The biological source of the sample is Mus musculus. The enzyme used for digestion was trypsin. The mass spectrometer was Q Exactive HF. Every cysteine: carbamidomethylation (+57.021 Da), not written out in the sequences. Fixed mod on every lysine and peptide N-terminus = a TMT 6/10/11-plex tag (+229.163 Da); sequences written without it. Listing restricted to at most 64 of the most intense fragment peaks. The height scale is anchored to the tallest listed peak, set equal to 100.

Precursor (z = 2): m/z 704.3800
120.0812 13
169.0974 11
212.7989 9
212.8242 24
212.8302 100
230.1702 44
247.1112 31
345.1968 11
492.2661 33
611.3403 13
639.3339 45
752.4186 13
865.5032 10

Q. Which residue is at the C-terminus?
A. M, that is, methionine.

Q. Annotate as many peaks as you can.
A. 120.0812 immonium F, 169.0974 int. PA, 230.1702 whole tag, 247.1112 y2+, 345.1968 b1+, 492.2661 b2+, 611.3403 a3+, 639.3339 b3+, 752.4186 b4+, 865.5032 b5+

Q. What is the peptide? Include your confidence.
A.
#1 DFFLLPAQPM (confidence 0.99)

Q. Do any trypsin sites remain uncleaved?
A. No.

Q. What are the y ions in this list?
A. y2.

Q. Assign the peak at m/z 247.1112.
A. m/z 247.1112: y2+, the last 2 residues (PM), charge 1+.

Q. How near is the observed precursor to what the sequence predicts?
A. The error is -1.2 ppm, given a calculated m/z of 704.3808.